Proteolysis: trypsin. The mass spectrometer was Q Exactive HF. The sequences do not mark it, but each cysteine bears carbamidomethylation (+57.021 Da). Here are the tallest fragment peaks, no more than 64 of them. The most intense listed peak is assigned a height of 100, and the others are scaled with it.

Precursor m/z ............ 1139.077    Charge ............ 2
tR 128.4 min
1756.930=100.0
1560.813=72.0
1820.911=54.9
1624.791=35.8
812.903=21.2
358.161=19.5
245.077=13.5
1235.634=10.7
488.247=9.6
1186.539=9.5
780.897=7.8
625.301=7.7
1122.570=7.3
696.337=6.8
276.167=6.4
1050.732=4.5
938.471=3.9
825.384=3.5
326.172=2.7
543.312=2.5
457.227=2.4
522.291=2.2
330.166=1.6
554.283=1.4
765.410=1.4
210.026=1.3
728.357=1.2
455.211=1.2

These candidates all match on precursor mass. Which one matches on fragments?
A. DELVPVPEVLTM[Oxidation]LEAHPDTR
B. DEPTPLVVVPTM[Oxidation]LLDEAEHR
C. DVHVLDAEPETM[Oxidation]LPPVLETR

It's A: DELVPVPEVLTM[Oxidation]LEAHPDTR. Compare the matched b and y ions: 14 for A, 1 for B and 1 for C.

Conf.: almost certain
Fragment ions: {"245.077": "b2", "276.167": "y2", "326.172": "int(VPE)", "330.166": "a3", "358.161": "b3", "457.227": "b4", "488.247": "y4", "522.291": "int(PVPEV)", "554.283": "b5", "625.301": "y5", "696.337": "y6", "812.903": "y14²⁺", "825.384": "y7", "938.471": "y8", "1186.539": "y10", "1235.634": "y11-CH4SO", "1624.791": "y14", "1756.930": "y16-CH4SO", "1820.911": "y16"}